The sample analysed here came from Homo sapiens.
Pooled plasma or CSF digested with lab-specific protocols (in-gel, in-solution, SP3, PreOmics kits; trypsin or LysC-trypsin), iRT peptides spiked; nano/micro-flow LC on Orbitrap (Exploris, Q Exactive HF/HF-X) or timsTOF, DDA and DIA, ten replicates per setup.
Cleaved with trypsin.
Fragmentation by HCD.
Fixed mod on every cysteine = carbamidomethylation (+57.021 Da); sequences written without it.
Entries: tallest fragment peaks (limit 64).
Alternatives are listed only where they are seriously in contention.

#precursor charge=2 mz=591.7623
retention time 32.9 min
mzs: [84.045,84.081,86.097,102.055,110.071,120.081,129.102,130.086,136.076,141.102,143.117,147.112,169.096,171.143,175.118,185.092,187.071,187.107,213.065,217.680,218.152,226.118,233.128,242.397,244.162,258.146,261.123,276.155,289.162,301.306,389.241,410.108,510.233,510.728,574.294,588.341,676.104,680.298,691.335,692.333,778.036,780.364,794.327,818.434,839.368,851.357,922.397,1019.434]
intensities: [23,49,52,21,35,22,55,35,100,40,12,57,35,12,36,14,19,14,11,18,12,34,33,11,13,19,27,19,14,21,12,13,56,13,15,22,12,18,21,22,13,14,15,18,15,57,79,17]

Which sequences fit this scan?
1) YPAGNFDNER (prob. 99%)

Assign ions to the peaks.
84.05 immonium E-H2O; 102.06 immonium E; 120.08 immonium F; 136.08 immonium Y; 175.12 y1; 226.12 internal PAG; 233.13 a2; 261.12 b2; 510.23 y9++; 680.30 y5; 794.33 y6; 851.36 y7; 922.40 y8; 1019.43 y9

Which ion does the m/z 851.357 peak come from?
The ion y7 accounts for m/z 851.357: the last 7 residues (GNFDNER), charge 1+.

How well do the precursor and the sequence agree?
The calculated m/z is 591.7624, so the error is -0.1 ppm.

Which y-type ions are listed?
y1, y5, y6, y7, y8 and y9.